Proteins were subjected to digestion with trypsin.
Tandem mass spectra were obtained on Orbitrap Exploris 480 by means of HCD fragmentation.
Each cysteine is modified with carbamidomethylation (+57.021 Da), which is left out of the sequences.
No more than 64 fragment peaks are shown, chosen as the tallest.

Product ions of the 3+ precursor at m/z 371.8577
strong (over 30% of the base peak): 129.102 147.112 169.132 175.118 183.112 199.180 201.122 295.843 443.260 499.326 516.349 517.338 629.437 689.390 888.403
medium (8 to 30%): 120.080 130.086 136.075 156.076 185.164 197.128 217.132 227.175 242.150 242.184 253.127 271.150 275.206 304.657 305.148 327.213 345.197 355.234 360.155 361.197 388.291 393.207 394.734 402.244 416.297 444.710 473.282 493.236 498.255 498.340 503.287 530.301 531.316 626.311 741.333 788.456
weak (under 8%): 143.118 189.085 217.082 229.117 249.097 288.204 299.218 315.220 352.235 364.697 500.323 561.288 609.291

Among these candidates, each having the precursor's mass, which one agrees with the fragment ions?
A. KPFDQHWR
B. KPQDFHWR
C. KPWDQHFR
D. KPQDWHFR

A (KPFDQHWR).

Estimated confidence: secure
Assigned peaks: [(175.12, "y1"), (888.40, "y6"), (361.20, "y2"), (741.33, "y5"), (120.08, "imm F"), (493.24, "y7++"), (305.15, "y4-NH3++"), (498.26, "y3"), (444.71, "y6++"), (626.31, "y4"), (609.29, "y4-NH3")]